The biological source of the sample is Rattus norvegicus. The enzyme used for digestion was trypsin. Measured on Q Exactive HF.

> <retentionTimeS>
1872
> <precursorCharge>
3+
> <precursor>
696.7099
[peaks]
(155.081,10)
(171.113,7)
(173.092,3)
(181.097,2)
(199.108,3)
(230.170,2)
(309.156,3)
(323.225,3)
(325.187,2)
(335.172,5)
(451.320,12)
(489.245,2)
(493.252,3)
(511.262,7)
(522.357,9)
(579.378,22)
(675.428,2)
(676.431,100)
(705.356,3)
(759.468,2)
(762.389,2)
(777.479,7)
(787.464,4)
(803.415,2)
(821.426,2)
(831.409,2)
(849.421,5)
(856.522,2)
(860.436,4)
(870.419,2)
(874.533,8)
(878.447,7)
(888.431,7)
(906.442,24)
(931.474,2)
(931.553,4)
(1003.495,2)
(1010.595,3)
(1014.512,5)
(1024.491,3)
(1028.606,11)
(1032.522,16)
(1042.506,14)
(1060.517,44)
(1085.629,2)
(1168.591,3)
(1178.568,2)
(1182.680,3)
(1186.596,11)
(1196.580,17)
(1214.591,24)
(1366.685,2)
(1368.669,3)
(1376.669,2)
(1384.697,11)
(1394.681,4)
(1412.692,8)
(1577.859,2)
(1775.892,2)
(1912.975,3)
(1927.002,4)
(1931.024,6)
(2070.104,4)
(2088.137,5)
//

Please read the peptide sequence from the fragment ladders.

The precursor at m/z 696.7099 with charge 3+ has a neutral mass of 2087.108 Da.

y ions in order from the C-terminus, measured from water plus a proton (19.018):
y1 451.320: +432.302 = K(+304.21)
y2 522.357: +71.037 = A
y3 579.378: +57.021 = G
y4 676.431: +97.053 = P
y5 777.479: +101.048 = T
y6 874.533: +97.054 = P
y7 931.553: +57.020 = G
y8 1028.606: +97.053 = P
y9 1085.629: +57.023 = G
y10 1182.680: +97.051 = P
y 1577.859: +395.179 = an unassigned stretch
From the last y ion up to MH+: 510.26 = an unassigned stretch

The b ladder begins at 1.007 (a proton) and is read from the N-terminus:
b 511.262: +510.255 = an unassigned stretch
b 762.389: +251.127 = an unassigned stretch
b 849.421: +87.032 = S
b 906.442: +57.021 = G
b 1003.495: +97.053 = P
b 1060.517: +57.022 = G
b 1214.591: +154.074 = a gap that could be G + P
b 1412.692: +198.101 = a gap that could be P + T

Partial sequence: [gap 510.255][gap 251.127]SGPGPGPTPGAK[TMTpro].

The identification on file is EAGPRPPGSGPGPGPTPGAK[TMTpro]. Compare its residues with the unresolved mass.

- EAGPR: calculated 510.255, observed 510.255
- PPG: calculated 251.127, observed 251.127
Its calculated mass is 2087.108 Da, and the precursor gives 2087.108.

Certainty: 99%
Peak labels:
int. GP: 155.081
int. PT-CO: 171.113
a2: 173.092
int. PT-H2O: 181.097
int. PT: 199.108
int. GPGP: 309.156
y1: 451.320
b5-H2O: 493.252
b5: 511.262
y2: 522.357
y3: 579.378
y4: 676.431
y5-H2O: 759.468
b8: 762.389
y5: 777.479
a9: 821.426
b9-H2O: 831.409
b9: 849.421
y6-H2O: 856.522
y6: 874.533
a10: 878.447
b10-H2O: 888.431
b10: 906.442
y7: 931.553
b11: 1003.495
y8-H2O: 1010.595
y8: 1028.606
a12: 1032.522
b12-H2O: 1042.506
b12: 1060.517
y9: 1085.629
y10: 1182.680
a14: 1186.596
b14-H2O: 1196.580
b14: 1214.591
a16: 1384.697
b16-H2O: 1394.681
b16: 1412.692
y15: 1577.859